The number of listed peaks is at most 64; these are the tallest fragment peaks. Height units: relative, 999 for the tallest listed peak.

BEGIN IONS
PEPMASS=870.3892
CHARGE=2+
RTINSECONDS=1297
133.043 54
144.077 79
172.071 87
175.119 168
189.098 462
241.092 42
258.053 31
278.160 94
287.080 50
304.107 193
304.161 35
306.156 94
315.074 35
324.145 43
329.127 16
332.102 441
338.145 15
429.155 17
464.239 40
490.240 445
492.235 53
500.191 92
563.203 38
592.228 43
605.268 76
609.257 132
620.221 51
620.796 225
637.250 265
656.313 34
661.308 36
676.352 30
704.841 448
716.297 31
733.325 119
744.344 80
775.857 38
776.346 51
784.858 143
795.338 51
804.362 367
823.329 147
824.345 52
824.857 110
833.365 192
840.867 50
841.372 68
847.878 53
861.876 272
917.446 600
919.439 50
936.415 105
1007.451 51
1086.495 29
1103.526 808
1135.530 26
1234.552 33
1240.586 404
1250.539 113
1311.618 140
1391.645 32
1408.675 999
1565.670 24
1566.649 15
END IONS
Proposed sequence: [+57.0215]-NC[+57.0215]PAHWLAQDWER - likely, 80%
Precursor neutral mass: 1738.764 Da
Peak identities: 133.04 (imm C(cam)), 144.08 (a1), 172.07 (b1), 175.12 (y1), 304.11 (a2), 304.16 (y2), 306.16 (internal-PAH), 315.07 (b2-NH3), 324.15 (internal-HW), 329.13 (internal-C[+57.0215]PA), 332.10 (b2), 429.16 (b3), 490.24 (y3), 492.24 (internal-PAHW), 500.19 (b4), 605.27 (y4), 609.26 (a5), 620.22 (b5-NH3), 620.80 (y9²⁺), 637.25 (b5), 656.31 (y10²⁺), 676.35 (internal-PAHWLA), 704.84 (y11²⁺), 716.30 (y5-NH3), 733.33 (y5), 775.86 (y12-H2O²⁺), 776.35 (y12-NH3²⁺), 784.86 (y12²⁺), 795.34 (a6), 804.36 (y6), 823.33 (b6), 861.88 (precursor-NH3²⁺), 917.45 (y7), 936.42 (b7), 1007.45 (b8), 1086.50 (y8-NH3), 1103.53 (y8), 1240.59 (y9), 1250.54 (b10), 1311.62 (y10), 1391.65 (y11-NH3), 1408.68 (y11), 1565.67 (b12)

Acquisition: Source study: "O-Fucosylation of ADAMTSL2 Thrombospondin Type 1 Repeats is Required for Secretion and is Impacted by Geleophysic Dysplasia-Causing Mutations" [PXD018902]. Species of origin: Mus musculus. The peptides come from proteins digested with trypsin. MS2 spectra: HCD, acquired on Q Exactive.